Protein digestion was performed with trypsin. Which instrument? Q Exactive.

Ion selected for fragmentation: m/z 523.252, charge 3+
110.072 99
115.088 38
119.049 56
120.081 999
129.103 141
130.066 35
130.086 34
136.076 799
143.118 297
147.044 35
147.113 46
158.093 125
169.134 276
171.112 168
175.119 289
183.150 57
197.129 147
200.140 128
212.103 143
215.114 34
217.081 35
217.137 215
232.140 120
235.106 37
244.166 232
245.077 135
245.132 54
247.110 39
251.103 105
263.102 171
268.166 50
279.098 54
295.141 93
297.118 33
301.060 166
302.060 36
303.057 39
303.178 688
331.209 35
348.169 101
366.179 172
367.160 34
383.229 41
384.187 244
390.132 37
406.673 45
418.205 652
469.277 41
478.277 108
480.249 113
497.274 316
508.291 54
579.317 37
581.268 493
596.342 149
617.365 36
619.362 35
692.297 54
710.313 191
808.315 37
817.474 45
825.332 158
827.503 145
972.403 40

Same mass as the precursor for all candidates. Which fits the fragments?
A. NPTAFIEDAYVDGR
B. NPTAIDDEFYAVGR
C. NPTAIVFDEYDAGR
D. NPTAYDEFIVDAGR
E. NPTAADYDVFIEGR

(C)
Matched b and y ions: 4 for A, 6 for B, 12 for C, 6 for D and 4 for E.

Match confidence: confident
Ions assigned: 120.08 (imm(F)) | 136.08 (imm(Y)) | 158.09 (y1-NH3) | 175.12 (y1) | 212.10 (b2) | 215.11 (y2-NH3) | 217.08 (int(DE-CO)) | 232.14 (y2) | 235.11 (int(FD-CO)) | 245.08 (int(DE)) | 251.10 (int(YD-CO)) | 263.10 (int(FD)) | 279.10 (int(YD)) | 295.14 (b3-H2O) | 303.18 (y3) | 366.18 (b4-H2O) | 367.16 (b4-NH3) | 383.23 (int(PTAI)) | 384.19 (b4) | 418.21 (y4) | 469.28 (a5) | 480.25 (b5-NH3) | 497.27 (b5) | 579.32 (b6-NH3) | 581.27 (y5) | 596.34 (b6) | 692.30 (y6-H2O) | 710.31 (y6) | 808.32 (y7-NH3) | 825.33 (y7) | 972.40 (y8)